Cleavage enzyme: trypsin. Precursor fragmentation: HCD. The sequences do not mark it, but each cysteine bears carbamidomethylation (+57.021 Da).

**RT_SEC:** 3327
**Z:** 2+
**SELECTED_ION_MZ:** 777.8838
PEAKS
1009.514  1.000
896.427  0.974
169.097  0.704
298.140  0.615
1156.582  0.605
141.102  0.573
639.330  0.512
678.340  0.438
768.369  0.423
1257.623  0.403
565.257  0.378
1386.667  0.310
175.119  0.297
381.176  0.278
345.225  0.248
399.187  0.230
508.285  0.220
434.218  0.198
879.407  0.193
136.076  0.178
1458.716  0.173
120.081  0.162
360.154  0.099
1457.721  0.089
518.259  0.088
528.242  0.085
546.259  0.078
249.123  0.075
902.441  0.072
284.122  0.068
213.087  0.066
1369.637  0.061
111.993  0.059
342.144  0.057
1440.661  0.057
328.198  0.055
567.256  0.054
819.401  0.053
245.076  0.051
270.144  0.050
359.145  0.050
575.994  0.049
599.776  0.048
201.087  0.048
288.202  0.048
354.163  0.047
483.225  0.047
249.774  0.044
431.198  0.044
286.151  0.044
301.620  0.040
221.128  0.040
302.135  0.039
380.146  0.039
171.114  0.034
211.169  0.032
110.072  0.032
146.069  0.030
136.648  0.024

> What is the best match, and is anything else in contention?
PAETFLQEMYGLR
Reliability: 0.99

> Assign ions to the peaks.
* 175.119 = y_1
* 288.202 = y_2
* 345.225 = y_3
* 508.285 = y_4
* 639.330 = y_5
* 768.369 = y_6
* 896.427 = y_7
* 1009.514 = y_8
* 1156.582 = y_9
* 1257.623 = y_10
* 1386.667 = y_11
* 1457.721 = y_12
* 169.097 = b_2
* 298.140 = b_3
* 399.187 = b_4
* 546.259 = b_5
* 328.198 = y_3-17
* 879.407 = y_7-17
* 1369.637 = y_11-17
* 381.176 = b_4-18
* 528.242 = b_5-18
* 141.102 = a_2
* 270.144 = a_3
* 518.259 = a_5
* 171.114 = internal GL
* 201.087 = internal AE
* 221.128 = internal TF-28
* 249.123 = internal TF
* 284.122 = internal AET-18
* 302.135 = internal AET
* 120.081 = immonium F
* 136.076 = immonium Y

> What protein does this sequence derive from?
Trafficking kinesin-binding protein 2 (TRAK2, O60296), residues 807 to 819.